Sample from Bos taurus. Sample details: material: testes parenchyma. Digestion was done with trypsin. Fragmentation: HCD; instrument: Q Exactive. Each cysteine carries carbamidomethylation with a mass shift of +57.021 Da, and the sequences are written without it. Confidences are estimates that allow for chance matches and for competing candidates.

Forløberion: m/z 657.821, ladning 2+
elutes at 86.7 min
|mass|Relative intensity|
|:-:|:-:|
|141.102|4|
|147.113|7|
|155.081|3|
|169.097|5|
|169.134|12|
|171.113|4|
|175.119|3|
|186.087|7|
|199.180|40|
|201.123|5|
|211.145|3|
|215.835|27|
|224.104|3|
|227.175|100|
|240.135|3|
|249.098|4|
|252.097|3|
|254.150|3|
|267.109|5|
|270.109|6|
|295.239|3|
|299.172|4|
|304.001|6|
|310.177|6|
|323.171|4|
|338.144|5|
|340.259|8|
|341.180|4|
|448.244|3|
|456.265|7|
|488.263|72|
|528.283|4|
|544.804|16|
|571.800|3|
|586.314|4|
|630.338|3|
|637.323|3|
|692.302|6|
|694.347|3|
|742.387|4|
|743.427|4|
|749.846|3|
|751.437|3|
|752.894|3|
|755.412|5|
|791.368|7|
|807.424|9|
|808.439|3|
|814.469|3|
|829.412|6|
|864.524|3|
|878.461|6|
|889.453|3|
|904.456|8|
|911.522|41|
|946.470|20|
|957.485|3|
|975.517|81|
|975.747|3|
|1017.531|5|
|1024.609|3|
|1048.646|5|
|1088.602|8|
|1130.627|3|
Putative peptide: DGPVGFADFVYK, fairly confident
Mods: none
Elemental formula: C63H87N13O18
Calculated monoisotopic mass: 1313.6292 Da
Backbone bonds with an ion: 7 of 11
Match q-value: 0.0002
Source protein: Exportin-T (XPOT, E1B8Q8)
Location: 889-900
Residues whose order the peaks leave open: D1-G2, A7-V10
Fragment ions:
147.113  y1
310.177  y2
742.387  y6
889.453  y7
946.470  y8
571.800  y10^2
270.109  b3
252.097  b3-H2O
Another precursor seems to contribute: ILIPALM(ox)VTAEK, 2+, precursor 657.89. Ions: b2 227.175, b3 340.259, y4 448.244, y6 694.347, y9 975.517, y10 1088.602